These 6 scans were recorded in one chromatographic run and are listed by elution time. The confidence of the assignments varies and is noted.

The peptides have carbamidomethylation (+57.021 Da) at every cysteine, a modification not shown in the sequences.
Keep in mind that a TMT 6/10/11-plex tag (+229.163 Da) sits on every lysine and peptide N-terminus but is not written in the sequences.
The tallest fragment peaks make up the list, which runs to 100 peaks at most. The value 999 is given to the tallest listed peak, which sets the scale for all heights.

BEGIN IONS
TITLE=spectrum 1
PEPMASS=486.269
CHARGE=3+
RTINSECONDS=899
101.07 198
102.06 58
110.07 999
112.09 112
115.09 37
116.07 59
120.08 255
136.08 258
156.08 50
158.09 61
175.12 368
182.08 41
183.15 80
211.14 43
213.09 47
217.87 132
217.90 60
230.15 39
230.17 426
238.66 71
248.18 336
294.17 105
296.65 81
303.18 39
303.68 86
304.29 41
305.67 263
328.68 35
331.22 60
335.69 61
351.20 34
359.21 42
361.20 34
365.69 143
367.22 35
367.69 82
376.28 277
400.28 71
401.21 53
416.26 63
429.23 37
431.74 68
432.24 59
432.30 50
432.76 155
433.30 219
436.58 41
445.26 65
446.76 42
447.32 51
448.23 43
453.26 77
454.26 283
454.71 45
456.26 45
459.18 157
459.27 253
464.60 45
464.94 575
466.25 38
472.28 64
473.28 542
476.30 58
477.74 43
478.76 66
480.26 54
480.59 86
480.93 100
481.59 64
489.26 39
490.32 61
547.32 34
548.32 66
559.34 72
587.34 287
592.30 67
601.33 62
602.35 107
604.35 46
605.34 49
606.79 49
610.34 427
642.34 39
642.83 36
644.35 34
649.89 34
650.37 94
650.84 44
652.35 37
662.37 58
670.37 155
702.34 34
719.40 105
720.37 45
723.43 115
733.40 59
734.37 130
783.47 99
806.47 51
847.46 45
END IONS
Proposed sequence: TQQM(+15.99)LHGLQR - firm, 99%
Elemental formula: C58[13C]4H106N19[15N]O18S; Backbone bonds with an ion: 8 of 9; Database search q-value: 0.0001; From protein: RAD21 homolog (S. pombe) (Rad21, A0A8I6ANZ0)
Ion assignments:
- 101.07: imm. Q
- 110.07: imm. H
- 112.09: imm. R-NH3
- 158.09: y1-NH3
- 175.12: y1
- 230.17: cleaved tag
- 303.18: y2
- 305.67: y5^2
- 331.22: b1
- 416.26: y3
- 464.94: prec-CH4SO^3
- 473.28: y4
- 480.26: prec-H2O^3
- 480.59: prec-NH3^3
- 480.93: prec-NH3^3 M+1
- 559.34: a3
- 587.34: b3
- 610.34: y5
- 670.37: b4-CH4SO
- 723.43: y6
- 734.37: b4
- 806.47: y7-CH4SO
- 847.46: b5

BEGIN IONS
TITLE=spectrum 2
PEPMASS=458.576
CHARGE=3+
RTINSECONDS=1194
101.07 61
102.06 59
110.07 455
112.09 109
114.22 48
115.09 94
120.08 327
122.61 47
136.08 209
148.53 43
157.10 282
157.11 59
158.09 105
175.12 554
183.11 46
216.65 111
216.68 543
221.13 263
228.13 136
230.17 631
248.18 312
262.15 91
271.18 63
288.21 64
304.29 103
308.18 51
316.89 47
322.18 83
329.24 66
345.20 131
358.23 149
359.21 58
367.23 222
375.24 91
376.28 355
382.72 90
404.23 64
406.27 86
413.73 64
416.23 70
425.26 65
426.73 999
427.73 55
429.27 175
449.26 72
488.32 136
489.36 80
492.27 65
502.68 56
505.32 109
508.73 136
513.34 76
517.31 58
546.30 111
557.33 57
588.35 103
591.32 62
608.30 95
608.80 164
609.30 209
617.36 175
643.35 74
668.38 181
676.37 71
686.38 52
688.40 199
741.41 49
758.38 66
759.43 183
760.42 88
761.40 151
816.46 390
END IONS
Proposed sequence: unidentified

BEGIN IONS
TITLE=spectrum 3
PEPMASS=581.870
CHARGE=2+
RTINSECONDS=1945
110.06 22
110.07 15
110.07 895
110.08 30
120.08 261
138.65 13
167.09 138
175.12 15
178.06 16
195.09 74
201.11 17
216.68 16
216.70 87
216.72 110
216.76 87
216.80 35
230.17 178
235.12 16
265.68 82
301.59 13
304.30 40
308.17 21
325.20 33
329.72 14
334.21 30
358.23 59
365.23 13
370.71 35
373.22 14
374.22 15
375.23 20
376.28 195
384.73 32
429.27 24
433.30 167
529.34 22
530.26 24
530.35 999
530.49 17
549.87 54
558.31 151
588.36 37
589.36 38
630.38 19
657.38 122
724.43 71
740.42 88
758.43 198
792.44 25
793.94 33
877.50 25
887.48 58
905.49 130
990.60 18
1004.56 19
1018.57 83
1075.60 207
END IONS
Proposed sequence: none found

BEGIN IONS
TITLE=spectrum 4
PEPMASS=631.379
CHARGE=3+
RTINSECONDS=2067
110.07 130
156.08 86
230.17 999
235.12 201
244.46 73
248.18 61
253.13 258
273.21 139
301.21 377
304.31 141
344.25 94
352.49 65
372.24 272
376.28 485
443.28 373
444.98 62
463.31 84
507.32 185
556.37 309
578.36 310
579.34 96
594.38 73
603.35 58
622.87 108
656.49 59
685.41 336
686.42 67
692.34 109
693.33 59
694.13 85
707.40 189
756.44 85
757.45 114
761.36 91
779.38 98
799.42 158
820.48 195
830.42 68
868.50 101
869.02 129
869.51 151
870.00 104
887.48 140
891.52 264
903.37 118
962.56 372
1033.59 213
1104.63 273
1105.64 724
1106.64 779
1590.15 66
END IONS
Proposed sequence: none found

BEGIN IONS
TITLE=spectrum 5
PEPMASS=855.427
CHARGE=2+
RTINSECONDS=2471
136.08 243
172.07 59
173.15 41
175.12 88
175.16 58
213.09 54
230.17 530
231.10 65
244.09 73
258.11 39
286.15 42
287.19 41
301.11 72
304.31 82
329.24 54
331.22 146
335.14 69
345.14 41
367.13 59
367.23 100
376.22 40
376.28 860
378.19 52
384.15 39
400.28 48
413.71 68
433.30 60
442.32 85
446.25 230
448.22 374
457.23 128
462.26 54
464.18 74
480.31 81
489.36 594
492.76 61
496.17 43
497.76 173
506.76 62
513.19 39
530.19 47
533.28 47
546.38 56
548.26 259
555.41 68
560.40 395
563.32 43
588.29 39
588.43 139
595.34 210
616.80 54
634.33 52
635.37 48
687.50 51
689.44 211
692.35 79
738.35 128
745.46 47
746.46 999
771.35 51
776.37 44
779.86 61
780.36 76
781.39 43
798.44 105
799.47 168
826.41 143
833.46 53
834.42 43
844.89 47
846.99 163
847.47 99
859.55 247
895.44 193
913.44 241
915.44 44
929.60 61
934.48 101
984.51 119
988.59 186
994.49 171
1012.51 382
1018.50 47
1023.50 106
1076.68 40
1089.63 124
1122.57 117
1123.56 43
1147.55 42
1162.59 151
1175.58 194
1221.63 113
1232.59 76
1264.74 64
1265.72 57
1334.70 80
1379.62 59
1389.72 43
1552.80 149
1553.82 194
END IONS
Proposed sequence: TMTELEIDMNQR - good, 90%
Elemental formula: C67[13C]4H121N18[15N]O25S2; Backbone bonds with an ion: 7 of 11; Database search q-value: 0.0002; From protein: Ubiquitin carboxyl-terminal hydrolase (Usp5, A6ILL7)
Ion assignments:
- 175.12: y1
- 230.17: cleaved tag
- 286.15: y2-NH3
- 331.22: b1
- 462.26: b2
- 548.26: y4
- 692.35: b4
- 776.37: y6
- 934.48: b6
- 1018.50: y8
- 1147.55: y9
- 1162.59: b8
- 1379.62: y11
Likely co-fragmented peptide: HIDCASVYGNETEIGEALK (3+, m/z 855.44): y1 376.28, b2 480.31, y2 489.36, y3 560.40, b3 595.34, y4 689.44, y5 746.46, b5 826.41, y6 859.55, b6 913.44, y7 988.59, b7 1012.51, y8 1089.63, b8 1175.58, b9 1232.59, y12 1552.80

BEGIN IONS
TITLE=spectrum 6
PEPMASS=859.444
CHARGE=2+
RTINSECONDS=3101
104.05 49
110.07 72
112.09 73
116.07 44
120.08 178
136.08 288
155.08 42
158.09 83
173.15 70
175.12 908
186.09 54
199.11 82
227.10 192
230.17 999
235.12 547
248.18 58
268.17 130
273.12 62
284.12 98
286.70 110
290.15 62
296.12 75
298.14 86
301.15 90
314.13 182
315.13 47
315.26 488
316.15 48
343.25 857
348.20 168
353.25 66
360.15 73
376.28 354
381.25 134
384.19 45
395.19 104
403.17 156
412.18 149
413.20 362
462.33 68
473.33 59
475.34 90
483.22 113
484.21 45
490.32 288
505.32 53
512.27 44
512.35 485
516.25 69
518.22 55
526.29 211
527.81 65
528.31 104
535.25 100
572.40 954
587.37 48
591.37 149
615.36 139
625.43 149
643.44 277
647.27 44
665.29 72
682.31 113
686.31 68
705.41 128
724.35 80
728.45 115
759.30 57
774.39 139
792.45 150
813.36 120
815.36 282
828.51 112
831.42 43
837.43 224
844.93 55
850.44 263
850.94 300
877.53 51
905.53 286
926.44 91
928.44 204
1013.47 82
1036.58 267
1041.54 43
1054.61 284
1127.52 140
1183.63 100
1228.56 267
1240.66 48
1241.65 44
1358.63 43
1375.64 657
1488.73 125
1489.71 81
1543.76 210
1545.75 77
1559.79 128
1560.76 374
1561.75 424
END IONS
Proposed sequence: IFTNSLMFGTSDR - firm, 99%
Elemental formula: C73[13C]4H121N18[15N]O23S; Backbone bonds with an ion: 11 of 12; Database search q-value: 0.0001; From protein: Somatotropin (Gh1, P01244)
Ion assignments:
- 104.05: imm. M
- 112.09: imm. R-NH3
- 120.08: imm. F
- 158.09: y1-NH3
- 175.12: y1
- 230.17: cleaved tag
- 273.12: y2-NH3
- 290.15: y2
- 315.26: a1
- 343.25: b1
- 360.15: y3-NH3
- 462.33: a2
- 490.32: b2
- 518.22: y5-NH3
- 535.25: y5
- 591.37: b3
- 665.29: y6-NH3
- 682.31: y6
- 705.41: b4
- 792.45: b5
- 813.36: y7
- 850.44: prec-H2O^2
- 850.94: prec-NH3^2
- 877.53: a6
- 905.53: b6
- 926.44: y8
- 1013.47: y9
- 1036.58: b7
- 1127.52: y10
- 1183.63: b8
- 1228.56: y11
- 1240.66: b9
- 1375.64: y12
- 1543.76: b12

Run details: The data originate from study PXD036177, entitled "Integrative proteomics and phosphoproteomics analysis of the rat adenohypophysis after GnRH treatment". Source organism: Rattus norvegicus. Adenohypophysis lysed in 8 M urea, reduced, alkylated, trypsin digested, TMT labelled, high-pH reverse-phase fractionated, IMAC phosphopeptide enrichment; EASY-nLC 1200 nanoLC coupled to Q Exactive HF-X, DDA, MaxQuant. Conditions of this sample: material: adenohypophysis; multiplexed conditions: negative control and GnRH (gonadorelin) treated. Digestion: trypsin. For these spectra the fragmentation method was HCD.